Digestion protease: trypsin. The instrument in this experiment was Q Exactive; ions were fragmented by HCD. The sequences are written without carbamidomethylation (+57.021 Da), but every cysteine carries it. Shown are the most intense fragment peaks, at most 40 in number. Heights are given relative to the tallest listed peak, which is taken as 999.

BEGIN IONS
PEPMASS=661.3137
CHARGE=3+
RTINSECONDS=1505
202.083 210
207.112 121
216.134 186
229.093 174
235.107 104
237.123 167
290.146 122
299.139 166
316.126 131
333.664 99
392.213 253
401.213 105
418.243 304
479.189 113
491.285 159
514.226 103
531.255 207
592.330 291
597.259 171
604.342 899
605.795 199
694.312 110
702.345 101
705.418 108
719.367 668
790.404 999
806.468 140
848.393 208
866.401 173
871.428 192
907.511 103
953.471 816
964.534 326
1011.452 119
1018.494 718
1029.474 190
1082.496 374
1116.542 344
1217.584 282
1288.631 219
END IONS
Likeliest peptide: SKSNNYATYYADSVKDR
Probability correct: 99%
Could also be: none
Modifications: none
Formula: C85H128N24O31
Theoretical neutral mass: 1980.9177 Da
Precursor mass error: +0.8 ppm
Explained intensity: 67%
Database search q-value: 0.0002
Neutral mass: 1980.919 Da
Order taken from the database: S1-K2, S3-N5, S13-V14, D16-R17
Marked peaks: y2 290.146, y3 418.243, y5 604.342, y6 719.367, y7 790.404, y8 953.471, y9 1116.542, y10 1217.584, y11 1288.631, b2 216.134, b5 531.255, b6 694.312, b8 866.401, b9 1029.474, y3-NH3 401.213, y6-NH3 702.345, b5-NH3 514.226, b8-H2O 848.393, b9-H2O 1011.452, internal SN 202.083, internal YA-CO 207.112, internal NN 229.093, internal YA 235.107, internal SNN 316.126, internal SNNY 479.189